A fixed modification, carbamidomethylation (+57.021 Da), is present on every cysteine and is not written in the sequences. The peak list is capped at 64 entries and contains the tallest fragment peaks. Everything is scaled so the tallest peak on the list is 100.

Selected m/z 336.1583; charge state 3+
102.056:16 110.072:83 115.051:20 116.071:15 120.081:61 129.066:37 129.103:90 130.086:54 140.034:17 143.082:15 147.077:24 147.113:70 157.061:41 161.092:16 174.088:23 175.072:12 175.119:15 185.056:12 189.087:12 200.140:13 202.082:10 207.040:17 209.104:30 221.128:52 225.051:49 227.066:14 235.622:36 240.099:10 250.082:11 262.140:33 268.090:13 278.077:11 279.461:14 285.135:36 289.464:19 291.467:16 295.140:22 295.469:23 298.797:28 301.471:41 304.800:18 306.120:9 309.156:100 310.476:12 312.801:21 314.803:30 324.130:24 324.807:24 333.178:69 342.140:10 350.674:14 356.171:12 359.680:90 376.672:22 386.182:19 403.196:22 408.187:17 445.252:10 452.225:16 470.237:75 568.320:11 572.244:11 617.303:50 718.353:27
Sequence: NSSTFHADK
Match confidence: 99%
Formula: C42H63N13O16
Calculated monoisotopic mass: 1005.4516 Da
Mass error: +1.5 ppm
Intensity explained: 63%
Backbone bonds with an ion: 7 of 8
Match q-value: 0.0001
Protein: PCI domain-containing protein (AXG93_4170s1120, A0A176VMY3)
Species: Marchantia polymorpha
Observed mass: 1005.453 Da
Explained peaks: 110.07 = imm(H); 120.08 = imm(F); 129.10 = y1-H2O; 130.09 = y1-NH3; 147.08 = internal SS-CO; 147.11 = y1; 157.06 = internal SS-H2O; 161.09 = internal ST-CO; 174.09 = a2; 175.07 = internal SS; 185.06 = b2-NH3; 189.09 = internal ST; 202.08 = b2; 209.10 = internal HA; 235.62 = y4++; 262.14 = y2; 285.14 = internal FH; 309.16 = y5++; 324.13 = internal HAD; 333.18 = y3; 350.67 = y6-H2O++; 356.17 = internal FHA; 359.68 = y6++; 386.18 = internal TFH; 403.20 = y7++; 452.23 = y4-H2O; 470.24 = y4; 617.30 = y5; 718.35 = y6

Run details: The sample was prepared from Marchantia polymorpha. Conditions of this sample: run type: fraction series; material: thallus with rhizoids; pooled conditions: Tak-1, Tak-2, Mpfer-1, Mpmri-1; extract: strong cation exchange fractionation; fraction: SCX fraction 7. Digestion enzyme: trypsin. Run on Q Exactive Plus, fragmented with HCD.